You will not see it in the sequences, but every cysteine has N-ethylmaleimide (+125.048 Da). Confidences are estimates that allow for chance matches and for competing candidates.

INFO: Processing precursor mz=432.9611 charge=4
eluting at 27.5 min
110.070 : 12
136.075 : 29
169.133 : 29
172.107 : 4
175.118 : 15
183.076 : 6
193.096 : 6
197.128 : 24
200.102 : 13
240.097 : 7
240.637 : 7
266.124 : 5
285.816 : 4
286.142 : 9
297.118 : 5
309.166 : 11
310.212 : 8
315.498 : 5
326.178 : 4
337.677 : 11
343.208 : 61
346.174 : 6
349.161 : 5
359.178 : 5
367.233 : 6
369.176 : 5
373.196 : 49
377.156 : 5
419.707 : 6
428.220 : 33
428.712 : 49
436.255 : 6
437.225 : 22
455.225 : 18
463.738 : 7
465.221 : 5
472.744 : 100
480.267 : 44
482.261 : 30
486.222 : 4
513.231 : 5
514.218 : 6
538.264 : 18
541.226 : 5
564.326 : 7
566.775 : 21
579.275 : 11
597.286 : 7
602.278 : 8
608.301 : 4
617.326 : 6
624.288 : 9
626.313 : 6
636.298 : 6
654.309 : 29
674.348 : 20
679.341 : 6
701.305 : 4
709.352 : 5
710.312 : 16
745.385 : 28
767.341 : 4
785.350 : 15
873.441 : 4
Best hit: PVIGDDGMAQAGHHPAR
Estimated confidence: high
Mods: none; Formula: C72H113N25O23S; Precursor mass error: -0.5 ppm; Intensity explained: 72%; Residues the ladder does not order: P1-V2, P15-A16
Fragment assignments:
110.070 : 12 = H immonium
136.075 : 29 = unknown
169.133 : 29 = a2
172.107 : 4 = y3^2
175.118 : 15 = y1
183.076 : 6 = unknown
193.096 : 6 = unknown
197.128 : 24 = b2
200.102 : 13 = internal AQ
240.097 : 7 = unknown
240.637 : 7 = y4^2
266.124 : 5 = internal AGH
285.816 : 4 = unknown
286.142 : 9 = unknown
297.118 : 5 = unknown
309.166 : 11 = y5^2
310.212 : 8 = b3
315.498 : 5 = y9^3
326.178 : 4 = y3-17
337.677 : 11 = y6^2
343.208 : 61 = y3
346.174 : 6 = unknown
349.161 : 5 = unknown
359.178 : 5 = y10^3
367.233 : 6 = b4
369.176 : 5 = unknown
373.196 : 49 = y7^2
377.156 : 5 = unknown
419.707 : 6 = unknown
428.220 : 33 = unknown
428.712 : 49 = unknown
436.255 : 6 = unknown
437.225 : 22 = y8^2
455.225 : 18 = unknown
463.738 : 7 = unknown
465.221 : 5 = unknown
472.744 : 100 = y9^2
480.267 : 44 = y4
482.261 : 30 = b5
486.222 : 4 = unknown
513.231 : 5 = unknown
514.218 : 6 = unknown
538.264 : 18 = y10^2
541.226 : 5 = unknown
564.326 : 7 = unknown
566.775 : 21 = y11^2
579.275 : 11 = b6-18
597.286 : 7 = b6
602.278 : 8 = unknown
608.301 : 4 = unknown
617.326 : 6 = y5
624.288 : 9 = y12^2
626.313 : 6 = a7
636.298 : 6 = b7-18
654.309 : 29 = b7
674.348 : 20 = y6
679.341 : 6 = unknown
701.305 : 4 = y14-18^2
709.352 : 5 = unknown
710.312 : 16 = y14^2
745.385 : 28 = y7
767.341 : 4 = b8-18
785.350 : 15 = b8
873.441 : 4 = y8

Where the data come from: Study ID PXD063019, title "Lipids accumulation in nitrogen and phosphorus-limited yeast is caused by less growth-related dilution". Organisms in this study: Yarrowia lipolytica and Rhodotorula toruloides. Digested with trypsin. Ion dissociation was performed by HCD.